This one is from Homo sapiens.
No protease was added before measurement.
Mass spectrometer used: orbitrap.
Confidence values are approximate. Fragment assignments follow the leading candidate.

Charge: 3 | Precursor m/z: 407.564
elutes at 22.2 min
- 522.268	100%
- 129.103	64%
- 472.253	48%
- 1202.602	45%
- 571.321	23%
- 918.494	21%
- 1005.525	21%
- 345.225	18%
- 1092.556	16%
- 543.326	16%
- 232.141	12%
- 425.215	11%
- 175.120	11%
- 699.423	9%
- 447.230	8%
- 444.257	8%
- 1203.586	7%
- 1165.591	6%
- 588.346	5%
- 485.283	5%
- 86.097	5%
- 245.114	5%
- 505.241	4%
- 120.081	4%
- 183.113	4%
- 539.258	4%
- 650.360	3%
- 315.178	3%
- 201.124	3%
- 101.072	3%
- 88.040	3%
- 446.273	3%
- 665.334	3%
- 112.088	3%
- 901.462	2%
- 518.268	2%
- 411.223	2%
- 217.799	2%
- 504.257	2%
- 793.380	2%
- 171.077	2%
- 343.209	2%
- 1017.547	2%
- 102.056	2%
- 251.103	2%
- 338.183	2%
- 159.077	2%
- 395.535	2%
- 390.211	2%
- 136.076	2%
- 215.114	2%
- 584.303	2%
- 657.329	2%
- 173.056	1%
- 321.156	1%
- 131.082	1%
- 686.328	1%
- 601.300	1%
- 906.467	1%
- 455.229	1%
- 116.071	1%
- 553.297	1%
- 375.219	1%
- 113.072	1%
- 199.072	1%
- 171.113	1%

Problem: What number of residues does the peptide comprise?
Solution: Length: 10 residues.

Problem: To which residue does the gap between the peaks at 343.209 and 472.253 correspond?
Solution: Difference 129.044, in line with glutamate (E) (residue mass 129.043).

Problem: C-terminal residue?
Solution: Arginine, symbol R.

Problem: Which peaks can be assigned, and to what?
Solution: y(1)+ +R 175.120, y(2)+ +Y 338.183, y(3)+ +S 425.215, y(4)+ +P 522.268, y(5)+ +K 650.360, y(6)++ +V 375.219, b(3)+ +RVS 343.209, b(4)+ +E 472.253, b(5)+ +V 571.321, y(2)-NH3+ 321.156, y(4)-H2O+ 504.257, y(4)-NH3+ 505.241, b(2)-NH3++ 120.081, b(4)-NH3+ 455.229, a(4)+ 444.257, a(5)+ 543.326, int. SY 251.103, immonium E 102.056, immonium R-NH3 112.088, immonium Y 136.076

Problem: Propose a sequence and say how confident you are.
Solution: RVSEVKPSYR
Reliability: 0.99